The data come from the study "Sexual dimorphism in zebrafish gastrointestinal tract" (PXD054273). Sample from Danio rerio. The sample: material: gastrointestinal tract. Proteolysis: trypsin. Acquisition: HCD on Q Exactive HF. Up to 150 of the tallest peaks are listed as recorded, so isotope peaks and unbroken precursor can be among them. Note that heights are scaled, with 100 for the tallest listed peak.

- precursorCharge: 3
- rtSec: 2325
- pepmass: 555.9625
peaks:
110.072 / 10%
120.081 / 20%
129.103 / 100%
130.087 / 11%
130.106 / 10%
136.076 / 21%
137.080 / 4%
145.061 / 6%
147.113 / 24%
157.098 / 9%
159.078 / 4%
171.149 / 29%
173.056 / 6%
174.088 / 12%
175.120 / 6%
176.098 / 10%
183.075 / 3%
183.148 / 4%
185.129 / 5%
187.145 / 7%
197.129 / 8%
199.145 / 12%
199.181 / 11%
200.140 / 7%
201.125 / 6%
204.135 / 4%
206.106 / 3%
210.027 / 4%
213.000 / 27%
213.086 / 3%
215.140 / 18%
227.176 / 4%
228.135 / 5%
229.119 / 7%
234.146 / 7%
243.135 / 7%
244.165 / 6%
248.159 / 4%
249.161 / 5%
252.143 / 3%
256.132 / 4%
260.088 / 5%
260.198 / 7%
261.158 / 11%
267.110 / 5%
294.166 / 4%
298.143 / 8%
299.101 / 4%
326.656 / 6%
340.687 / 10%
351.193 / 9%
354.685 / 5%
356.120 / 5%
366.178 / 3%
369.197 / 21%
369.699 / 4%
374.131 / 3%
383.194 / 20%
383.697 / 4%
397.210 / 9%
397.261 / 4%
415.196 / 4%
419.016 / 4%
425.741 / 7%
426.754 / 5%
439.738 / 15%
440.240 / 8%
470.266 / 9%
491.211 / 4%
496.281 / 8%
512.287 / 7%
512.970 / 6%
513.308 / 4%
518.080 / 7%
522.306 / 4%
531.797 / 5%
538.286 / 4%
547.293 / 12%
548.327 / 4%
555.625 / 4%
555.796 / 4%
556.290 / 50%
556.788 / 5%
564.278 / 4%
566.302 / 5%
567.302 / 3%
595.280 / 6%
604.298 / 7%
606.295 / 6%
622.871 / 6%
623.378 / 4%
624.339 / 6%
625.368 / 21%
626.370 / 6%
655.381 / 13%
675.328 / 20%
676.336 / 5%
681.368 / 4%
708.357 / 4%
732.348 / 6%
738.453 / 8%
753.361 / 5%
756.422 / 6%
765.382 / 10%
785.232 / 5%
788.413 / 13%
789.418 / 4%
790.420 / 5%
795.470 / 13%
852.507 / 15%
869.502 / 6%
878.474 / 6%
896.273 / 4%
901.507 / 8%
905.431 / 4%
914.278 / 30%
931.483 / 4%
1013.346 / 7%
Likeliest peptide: RH(+57.02)PM(+15.99)GLIIALDDNK [50%] or (+57.02)-RHPM(+15.99)GLIIALDDNK [20%]
Same sequence; the site is what is uncertain.
Annotation for the leading candidate: 110.072 [imm. H], 129.103 [y1-H2O], 130.087 [y1-NH3], 130.106 [y1-H2O isotope], 147.113 [y1], 176.098 [b2 2+], 261.158 [y2], 298.143 [b4 2+], 326.656 [b5 2+], 351.193 [b2], 383.194 [b6 2+], 383.697 [b6 2+ isotope], 439.738 [b7 2+], 440.240 [b7 2+ isotope], 491.211 [y4], 496.281 [b8 2+], 531.797 [b9 2+], 595.280 [b4], 604.298 [y5], 675.328 [y6], 676.336 [y6 isotope], 765.382 [b6], 788.413 [y7], 789.418 [y7 isotope], 878.474 [b7], 901.507 [y8]